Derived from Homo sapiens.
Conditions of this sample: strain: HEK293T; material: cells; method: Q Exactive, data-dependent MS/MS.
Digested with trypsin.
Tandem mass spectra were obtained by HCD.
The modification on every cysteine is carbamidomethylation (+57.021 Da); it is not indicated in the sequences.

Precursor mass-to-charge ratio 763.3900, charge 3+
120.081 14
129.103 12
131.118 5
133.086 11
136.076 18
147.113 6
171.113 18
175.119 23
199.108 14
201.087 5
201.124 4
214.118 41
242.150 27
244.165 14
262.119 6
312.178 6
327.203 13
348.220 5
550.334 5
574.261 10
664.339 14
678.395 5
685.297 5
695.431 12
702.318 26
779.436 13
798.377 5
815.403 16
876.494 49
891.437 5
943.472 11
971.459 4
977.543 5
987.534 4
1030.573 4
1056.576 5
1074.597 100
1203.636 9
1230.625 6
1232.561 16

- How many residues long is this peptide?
  Number of residues: 20.

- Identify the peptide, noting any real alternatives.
  1) PSQNFQIQAAEPTPTQVYIR [90%]

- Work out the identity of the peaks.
  120.081 F immonium; 136.076 Y immonium; 171.113 int PT-CO; 175.119 y1+; 199.108 int PT; 201.087 int AE; 242.150 int QI; 262.119 int NF; 550.334 y4+; 574.261 b5+; 678.395 y5+; 685.297 b6-NH3+; 702.318 b6+; 779.436 y6+; 798.377 b7-NH3+; 815.403 b7+; 876.494 y7+; 943.472 b8+; 977.543 y8+; 1056.576 y9-H2O+; 1074.597 y9+; 1203.636 y10+